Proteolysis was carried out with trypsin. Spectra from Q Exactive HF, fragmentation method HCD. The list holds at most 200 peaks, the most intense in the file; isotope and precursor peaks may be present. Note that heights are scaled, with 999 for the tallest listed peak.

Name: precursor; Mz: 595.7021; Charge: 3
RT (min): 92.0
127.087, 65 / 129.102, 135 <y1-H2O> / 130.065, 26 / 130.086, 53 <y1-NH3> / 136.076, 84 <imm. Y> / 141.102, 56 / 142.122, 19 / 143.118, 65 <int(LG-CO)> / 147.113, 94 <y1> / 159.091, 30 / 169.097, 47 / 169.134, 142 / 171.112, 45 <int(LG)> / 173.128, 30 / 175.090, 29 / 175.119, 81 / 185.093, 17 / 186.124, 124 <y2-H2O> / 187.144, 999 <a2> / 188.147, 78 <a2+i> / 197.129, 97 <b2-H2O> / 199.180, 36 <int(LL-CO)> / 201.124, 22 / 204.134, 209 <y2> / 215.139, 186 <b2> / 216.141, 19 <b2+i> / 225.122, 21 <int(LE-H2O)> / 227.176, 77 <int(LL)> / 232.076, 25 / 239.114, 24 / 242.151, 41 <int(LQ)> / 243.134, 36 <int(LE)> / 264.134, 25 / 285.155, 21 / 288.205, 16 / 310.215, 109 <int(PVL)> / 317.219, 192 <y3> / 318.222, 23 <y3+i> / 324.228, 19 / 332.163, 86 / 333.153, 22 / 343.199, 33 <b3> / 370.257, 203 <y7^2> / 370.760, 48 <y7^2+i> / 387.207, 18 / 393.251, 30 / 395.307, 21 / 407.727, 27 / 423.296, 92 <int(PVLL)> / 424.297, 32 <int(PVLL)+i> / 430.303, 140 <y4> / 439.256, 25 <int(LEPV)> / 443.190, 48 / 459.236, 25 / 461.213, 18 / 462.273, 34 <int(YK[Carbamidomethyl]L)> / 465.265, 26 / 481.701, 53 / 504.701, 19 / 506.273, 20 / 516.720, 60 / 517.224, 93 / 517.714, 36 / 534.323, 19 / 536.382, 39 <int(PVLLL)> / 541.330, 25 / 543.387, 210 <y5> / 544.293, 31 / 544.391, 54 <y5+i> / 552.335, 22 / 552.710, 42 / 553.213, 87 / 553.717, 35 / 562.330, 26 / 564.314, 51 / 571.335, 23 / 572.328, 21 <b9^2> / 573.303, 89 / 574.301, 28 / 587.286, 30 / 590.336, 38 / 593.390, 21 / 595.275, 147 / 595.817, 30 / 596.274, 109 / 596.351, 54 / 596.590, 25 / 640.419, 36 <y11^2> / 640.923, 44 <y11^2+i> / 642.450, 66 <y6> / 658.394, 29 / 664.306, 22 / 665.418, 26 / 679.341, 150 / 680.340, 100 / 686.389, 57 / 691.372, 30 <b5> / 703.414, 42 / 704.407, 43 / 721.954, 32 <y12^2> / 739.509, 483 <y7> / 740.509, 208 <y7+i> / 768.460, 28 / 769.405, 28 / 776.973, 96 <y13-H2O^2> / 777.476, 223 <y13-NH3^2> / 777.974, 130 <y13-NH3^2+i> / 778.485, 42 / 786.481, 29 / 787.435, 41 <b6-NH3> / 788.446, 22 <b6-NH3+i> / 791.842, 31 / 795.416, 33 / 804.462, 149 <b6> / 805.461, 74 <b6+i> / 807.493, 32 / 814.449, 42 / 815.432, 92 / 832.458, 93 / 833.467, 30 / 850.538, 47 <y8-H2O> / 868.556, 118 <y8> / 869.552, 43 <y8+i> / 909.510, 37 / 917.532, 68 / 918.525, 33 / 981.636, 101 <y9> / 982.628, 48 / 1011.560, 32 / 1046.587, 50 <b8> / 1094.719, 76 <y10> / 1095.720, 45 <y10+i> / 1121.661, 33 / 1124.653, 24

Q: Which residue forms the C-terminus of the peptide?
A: K (lysine).

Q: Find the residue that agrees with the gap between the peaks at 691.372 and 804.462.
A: Gap 113.090: leucine or isoleucine (L/I), residue mass 113.084.

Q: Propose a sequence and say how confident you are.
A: TLQYK[Carbamidomethyl]LLEPVLLLGK
Confidence in the match: good, 90%

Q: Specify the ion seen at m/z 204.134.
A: The peak at m/z 204.134 is assigned to y2, which represents the last 2 residues (GK), charge 1+.